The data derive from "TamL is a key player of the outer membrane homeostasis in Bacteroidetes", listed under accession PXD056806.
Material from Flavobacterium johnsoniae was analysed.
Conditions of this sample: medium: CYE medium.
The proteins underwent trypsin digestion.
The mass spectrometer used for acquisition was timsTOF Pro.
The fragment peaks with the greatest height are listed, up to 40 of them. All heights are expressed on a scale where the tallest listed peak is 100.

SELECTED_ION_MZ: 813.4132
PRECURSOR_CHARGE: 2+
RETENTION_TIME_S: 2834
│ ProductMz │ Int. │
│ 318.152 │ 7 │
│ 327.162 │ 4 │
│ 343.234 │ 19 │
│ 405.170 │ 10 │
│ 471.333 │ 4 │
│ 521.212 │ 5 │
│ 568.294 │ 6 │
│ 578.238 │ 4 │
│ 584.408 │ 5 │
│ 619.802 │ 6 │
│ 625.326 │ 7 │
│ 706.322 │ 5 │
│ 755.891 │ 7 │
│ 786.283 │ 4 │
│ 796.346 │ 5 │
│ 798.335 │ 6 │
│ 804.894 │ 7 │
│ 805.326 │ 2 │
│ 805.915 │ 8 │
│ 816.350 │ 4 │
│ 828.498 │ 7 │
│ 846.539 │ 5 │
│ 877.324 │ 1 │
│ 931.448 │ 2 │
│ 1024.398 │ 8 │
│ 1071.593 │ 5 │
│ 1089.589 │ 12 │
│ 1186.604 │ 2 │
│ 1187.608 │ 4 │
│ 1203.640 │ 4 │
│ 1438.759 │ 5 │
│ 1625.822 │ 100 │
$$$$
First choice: STFSNDENFIKPVK (prob. 90%)
Mods: none; Chemical formula: C73H112N18O24; Mass error: +1.3 ppm; Cleavages seen: 5 of 13; Protein match: Xylan alpha-1,2-glucuronidase (SAMN05444388_12217, A0A1M5W2L5); Organism: Flavobacterium johnsoniae; Measured neutral mass: 1624.812 Da; Stretches of unproven order: S1-S4, D6-F9, P12-K14
Annotated peaks:
- y3, 343.234
- b4-H2O, 405.170
- y4, 471.333
- y5, 584.408
- precursor-NH3++, 804.894
- y7-NH3, 828.498
- b8-H2O, 877.324
- b9-H2O, 1024.398
- y9-H2O, 1071.593
- y9, 1089.589
- y10-NH3, 1186.604
- y10, 1203.640
- precursor, 1625.822